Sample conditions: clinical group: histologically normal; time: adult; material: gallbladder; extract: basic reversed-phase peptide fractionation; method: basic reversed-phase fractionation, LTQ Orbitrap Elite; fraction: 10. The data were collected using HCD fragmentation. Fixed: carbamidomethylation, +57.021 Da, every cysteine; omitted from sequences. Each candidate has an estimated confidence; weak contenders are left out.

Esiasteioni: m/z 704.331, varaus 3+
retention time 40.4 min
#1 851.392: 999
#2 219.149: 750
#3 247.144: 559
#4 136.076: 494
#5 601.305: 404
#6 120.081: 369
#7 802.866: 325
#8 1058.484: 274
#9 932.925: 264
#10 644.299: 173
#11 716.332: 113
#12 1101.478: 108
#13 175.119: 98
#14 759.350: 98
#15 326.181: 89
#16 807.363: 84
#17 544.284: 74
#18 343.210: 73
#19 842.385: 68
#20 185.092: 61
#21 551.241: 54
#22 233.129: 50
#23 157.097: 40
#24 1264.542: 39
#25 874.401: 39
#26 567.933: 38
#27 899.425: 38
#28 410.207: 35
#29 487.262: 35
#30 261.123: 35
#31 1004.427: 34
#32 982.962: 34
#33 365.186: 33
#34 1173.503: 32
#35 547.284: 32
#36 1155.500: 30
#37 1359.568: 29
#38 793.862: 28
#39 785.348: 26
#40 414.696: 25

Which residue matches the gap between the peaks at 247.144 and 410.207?
The spacing comes out at 163.063. That corresponds to tyrosine (Y), residue mass 163.063.

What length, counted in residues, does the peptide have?
21 amino acid residues.

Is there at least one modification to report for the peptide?
Yes, namely deamidation on N14.

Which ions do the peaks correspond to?
175.119: y1; 343.210: y3; 487.262: y5; 544.284: y6; 601.305: y7; 716.332: y8; 874.401: y10; 1058.484: y12; 1173.503: y13; 759.350: y16^2+; 802.866: y17^2+; 851.392: y18^2+; 567.933: y18^3+; 932.925: y19^2+; 247.144: b2; 410.207: b3; 326.181: y3-NH3; 785.348: y9-H2O; 1155.500: y13-H2O; 793.862: y17-H2O^2+; 842.385: y18-H2O^2+; 219.149: a2; 157.097: internal PS-CO; 185.092: internal PS; 233.129: internal YP-CO; 261.123: internal YP; 644.299: internal PSSTRD; 120.081: imm. F; 136.076: imm. Y

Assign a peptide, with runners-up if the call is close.
FVYPSSTRDPSASN(deam)GGGSPAR
Posterior probability: 99%